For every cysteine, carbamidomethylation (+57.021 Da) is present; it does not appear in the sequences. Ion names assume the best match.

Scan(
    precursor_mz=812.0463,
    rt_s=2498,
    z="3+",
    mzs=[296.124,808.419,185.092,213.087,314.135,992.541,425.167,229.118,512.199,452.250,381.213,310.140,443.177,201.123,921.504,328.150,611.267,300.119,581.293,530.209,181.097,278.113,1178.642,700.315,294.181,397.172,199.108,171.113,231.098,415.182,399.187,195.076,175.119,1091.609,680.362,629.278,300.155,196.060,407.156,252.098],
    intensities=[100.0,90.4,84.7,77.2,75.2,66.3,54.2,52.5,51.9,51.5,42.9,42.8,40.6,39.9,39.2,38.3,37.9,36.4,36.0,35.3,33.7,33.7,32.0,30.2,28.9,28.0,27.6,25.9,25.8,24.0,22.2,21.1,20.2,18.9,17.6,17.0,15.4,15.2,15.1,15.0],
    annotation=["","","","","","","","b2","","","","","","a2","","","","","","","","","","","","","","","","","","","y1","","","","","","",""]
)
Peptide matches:
1. VEFTPDQQEDYKEAFGLFDR - tentative
Probable co-eluting peptide: DPTESVAIGAVEASFK, 2+, precursor 810.91. Ions: 213.087 -> b2 | 294.181 -> y2 | 314.135 -> b3 | 381.213 -> y3 | 443.177 -> b4 | 452.250 -> y4 | 530.209 -> b5 | 581.293 -> y5 | 629.278 -> b6 | 680.362 -> y6 | 700.315 -> b7 | 808.419 -> y8 | 921.504 -> y9 | 992.541 -> y10 | 1091.609 -> y11 | 1178.642 -> y12

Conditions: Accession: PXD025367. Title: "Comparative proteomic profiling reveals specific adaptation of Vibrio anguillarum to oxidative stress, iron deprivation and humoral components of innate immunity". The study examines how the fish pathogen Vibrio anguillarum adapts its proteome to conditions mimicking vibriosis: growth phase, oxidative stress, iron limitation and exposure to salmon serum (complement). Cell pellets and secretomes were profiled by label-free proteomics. Experimental condition: organism: Vibrio anguillarum. Digestion protease: trypsin. Recorded with HCD fragmentation (instrument: Q Exactive).